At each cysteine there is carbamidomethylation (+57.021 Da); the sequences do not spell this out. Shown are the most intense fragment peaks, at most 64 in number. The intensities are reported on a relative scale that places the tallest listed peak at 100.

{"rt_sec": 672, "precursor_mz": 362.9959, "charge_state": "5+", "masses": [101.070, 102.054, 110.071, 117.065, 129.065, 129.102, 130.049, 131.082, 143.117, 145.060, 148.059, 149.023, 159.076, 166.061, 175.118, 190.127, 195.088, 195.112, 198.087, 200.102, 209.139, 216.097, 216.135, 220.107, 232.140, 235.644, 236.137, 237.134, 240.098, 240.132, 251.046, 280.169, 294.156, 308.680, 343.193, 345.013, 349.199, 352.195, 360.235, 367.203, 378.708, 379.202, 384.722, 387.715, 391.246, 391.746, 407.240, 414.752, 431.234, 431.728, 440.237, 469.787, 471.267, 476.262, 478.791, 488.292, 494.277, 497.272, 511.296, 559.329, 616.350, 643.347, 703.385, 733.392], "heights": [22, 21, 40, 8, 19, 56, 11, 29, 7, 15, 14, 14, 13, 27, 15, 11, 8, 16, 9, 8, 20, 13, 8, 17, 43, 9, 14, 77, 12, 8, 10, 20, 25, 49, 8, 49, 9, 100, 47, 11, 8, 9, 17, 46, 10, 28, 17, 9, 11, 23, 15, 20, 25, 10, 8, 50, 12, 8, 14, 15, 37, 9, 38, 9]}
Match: VHGLSKEQASASGAQKGR (99%)
Chemical formula: C74H127N27O26 | Calculated monoisotopic mass: 1809.9446 Da | Precursor error: -0.8 ppm | Cleavages seen: 14 of 17 | Protein's organism: Homo sapiens | Peptide ends: one end was not made by the enzyme
Peak identities: Imm-Q at 101.070 | Imm-E at 102.054 | Imm-H at 110.071 | int SG-CO at 117.065 | int GA at 129.065 | int AS-CO at 131.082 | int SG at 145.060 | int AS at 159.076 | y1 at 175.118 | int HG at 195.088 | int ASG-H2O at 198.087 | int QA at 200.102 | a2 at 209.139 | int ASG at 216.097 | int SK at 216.135 | y2 at 232.140 | y4-NH3²⁺ at 236.137 | b2 at 237.134 | y5²⁺ at 280.169 | b3 at 294.156 | y6²⁺ at 308.680 | y7-H2O²⁺ at 343.193 | y7²⁺ at 352.195 | y3 at 360.235 | b7-H2O²⁺ at 367.203 | y8-H2O²⁺ at 378.708 | y8-NH3²⁺ at 379.202 | y8²⁺ at 387.715 | b4 at 407.240 | y9²⁺ at 431.234 | b8-NH3²⁺ at 431.728 | b8²⁺ at 440.237 | y4-NH3 at 471.267 | b5-H2O at 476.262 | y4 at 488.292 | b5 at 494.277 | y5 at 559.329 | y6 at 616.350 | y7 at 703.385 | b7-H2O at 733.392

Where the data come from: Biological source: Homo sapiens. Recorded for this sample: material: sperm; extract: acid-extracted protamines, gel bands of protamine 1 and 2. Protease: chymotrypsin. Instrument of acquisition: Orbitrap Fusion Lumos.